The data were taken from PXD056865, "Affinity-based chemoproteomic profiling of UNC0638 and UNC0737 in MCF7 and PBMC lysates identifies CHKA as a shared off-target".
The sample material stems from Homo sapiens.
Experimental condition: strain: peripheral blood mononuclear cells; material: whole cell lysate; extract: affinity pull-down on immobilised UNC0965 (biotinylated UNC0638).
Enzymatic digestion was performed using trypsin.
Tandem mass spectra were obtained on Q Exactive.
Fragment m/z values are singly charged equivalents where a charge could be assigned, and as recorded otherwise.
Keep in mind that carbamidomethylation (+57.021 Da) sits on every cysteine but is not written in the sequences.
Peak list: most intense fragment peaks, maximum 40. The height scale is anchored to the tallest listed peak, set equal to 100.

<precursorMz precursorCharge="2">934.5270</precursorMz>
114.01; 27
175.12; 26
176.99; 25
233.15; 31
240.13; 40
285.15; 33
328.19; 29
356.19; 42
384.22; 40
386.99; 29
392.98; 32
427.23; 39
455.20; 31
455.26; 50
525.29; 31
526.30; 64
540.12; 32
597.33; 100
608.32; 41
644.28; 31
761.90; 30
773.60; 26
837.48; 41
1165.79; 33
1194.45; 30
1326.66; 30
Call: [+43.0058]-QLAIGVNEVTRALERR (40%); or something else (60%)
Measured neutral mass: 1867.039 Da
Interpreted peaks:
114.01; 27 ?
175.12; 26 y1
176.99; 25 ?
233.15; 31 ?
240.13; 40 ?
285.15; 33 b2
328.19; 29 a3
356.19; 42 b3
384.22; 40 internal-IGVN
386.99; 29 ?
392.98; 32 ?
427.23; 39 ?
455.20; 31 ?
455.26; 50 ?
525.29; 31 ?
526.30; 64 b5
540.12; 32 ?
597.33; 100 ?
608.32; 41 ?
644.28; 31 ?
761.90; 30 ?
773.60; 26 ?
837.48; 41 ?
1165.79; 33 ?
1194.45; 30 ?
1326.66; 30 ?